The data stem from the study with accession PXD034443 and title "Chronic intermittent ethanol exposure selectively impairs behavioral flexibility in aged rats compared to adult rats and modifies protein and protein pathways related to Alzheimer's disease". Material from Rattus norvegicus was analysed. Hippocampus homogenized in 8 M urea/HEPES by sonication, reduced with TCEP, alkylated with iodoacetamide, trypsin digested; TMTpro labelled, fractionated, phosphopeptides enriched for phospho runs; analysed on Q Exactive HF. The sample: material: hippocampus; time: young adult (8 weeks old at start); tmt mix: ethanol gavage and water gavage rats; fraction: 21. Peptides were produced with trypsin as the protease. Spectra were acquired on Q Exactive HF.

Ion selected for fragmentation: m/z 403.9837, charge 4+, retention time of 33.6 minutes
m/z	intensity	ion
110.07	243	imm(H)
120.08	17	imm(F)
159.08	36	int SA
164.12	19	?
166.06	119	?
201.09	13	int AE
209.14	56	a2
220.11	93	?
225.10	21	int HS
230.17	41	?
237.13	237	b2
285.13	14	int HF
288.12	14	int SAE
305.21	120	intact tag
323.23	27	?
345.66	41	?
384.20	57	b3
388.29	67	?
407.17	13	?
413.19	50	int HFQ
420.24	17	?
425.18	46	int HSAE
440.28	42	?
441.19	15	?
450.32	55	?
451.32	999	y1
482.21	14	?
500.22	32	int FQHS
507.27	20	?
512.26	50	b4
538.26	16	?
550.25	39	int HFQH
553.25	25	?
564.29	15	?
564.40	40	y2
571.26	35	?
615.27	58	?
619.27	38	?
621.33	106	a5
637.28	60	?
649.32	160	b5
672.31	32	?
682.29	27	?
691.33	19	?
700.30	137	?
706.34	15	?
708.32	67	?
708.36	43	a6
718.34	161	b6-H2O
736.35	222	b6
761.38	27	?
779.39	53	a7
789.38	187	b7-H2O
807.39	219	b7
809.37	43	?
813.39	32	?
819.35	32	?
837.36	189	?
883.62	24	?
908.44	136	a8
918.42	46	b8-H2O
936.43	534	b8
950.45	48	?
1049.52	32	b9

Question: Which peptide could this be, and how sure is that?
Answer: VHFQHSAELIK[TMTpro] [99%]

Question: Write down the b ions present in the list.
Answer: b2, b3, b4, b5, b6, b7, b8 and b9.

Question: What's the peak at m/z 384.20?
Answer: Identity of m/z 384.20: b3 - the first 3 residues (VHF), charge 1+.